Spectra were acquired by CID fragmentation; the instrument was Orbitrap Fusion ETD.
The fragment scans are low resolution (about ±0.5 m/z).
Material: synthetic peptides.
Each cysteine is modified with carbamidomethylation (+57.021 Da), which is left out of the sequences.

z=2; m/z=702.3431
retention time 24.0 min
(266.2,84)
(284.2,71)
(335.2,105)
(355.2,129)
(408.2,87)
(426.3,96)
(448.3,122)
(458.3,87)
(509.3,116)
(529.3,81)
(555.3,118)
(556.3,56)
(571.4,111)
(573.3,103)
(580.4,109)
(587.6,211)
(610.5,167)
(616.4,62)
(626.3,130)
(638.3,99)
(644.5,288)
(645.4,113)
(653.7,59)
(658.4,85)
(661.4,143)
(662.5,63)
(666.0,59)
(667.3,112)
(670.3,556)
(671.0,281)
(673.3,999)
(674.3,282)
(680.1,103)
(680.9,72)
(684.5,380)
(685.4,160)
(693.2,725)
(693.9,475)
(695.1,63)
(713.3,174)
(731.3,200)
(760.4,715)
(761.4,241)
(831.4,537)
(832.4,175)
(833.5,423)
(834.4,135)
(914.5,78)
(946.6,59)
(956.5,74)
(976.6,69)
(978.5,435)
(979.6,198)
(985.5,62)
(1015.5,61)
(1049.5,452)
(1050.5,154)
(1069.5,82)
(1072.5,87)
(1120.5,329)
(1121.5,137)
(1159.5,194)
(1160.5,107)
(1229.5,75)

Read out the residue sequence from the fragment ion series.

With a charge of 2+, the precursor at m/z 702.3431 amounts to 1402.672 Da as a neutral molecule.

Start at 19.018 (water plus a proton) and follow the y series from the C-terminus:
y2 335.2: +316.2 = a gap that could be C(+57.02) + R
y3 448.3: +113.1 = L/I
y5 673.3: +225.0 = a gap that could be K/Q + P
y6 760.4: +87.1 = S
y7 831.4: +71.0 = A
y8 978.5: +147.1 = possibly F, or M(+15.99)
y9 1049.5: +71.0 = A
y10 1120.5: +71.0 = A
From the end of the y ladder to the whole peptide (MH+): 283.2 = a gap that could be P + W

Starting from a proton (1.007), the b series reads from the N-terminus:
b? 284.2: +283.2 = a gap that could be P + W
b? 355.2: +71.0 = A
b? 426.3: +71.1 = A
b? 573.3: +147.0 = possibly F, or M(+15.99)
b? 731.3: +158.0 = a gap that could be A + S, or G + T
b? 956.5: +225.2 = a gap that could be K/Q + P
b? 1069.5: +113.0 = L/I
b? 1229.5: +160.0 = C(+57.02)
Subtract the last b ion from the whole peptide (MH+, less water): 156.2 = R

Together the steps give <283.2>AA<147.0>AS<225.2>LCR, with each open stretch written as its mass. L = Leu or Ile.

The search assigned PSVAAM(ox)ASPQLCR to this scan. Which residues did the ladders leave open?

The gap of 283.2 is PSV, calculated 283.153.
The gap of 147.0 is M(ox), calculated 147.035.
The gap of 225.2 is PQ, calculated 225.111.
Peptide mass: 1402.670 Da (calculated).

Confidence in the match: secure
What each peak is:
ion	m/z
b3-H2O	266.2
b3	284.2
y2	335.2
b4	355.2
b5-H2O	408.2
b5	426.3
y3	448.3
b6-H2O	555.3
b6-H2O 13C	556.3
b6	573.3
y11(2+)	610.5
a7	616.4
b7-H2O	626.3
y12(2+)	653.7
y5	673.3
y5 13C	674.3
precursor-H2O(2+)	693.2
b8-H2O	713.3
b8	731.3
y6	760.4
y6 13C	761.4
y7	831.4
y7 13C	832.4
b10	956.5
y8	978.5
y8 13C	979.6
y9	1049.5
y9 13C	1050.5
b11	1069.5
y10	1120.5
y10 13C	1121.5
b12	1229.5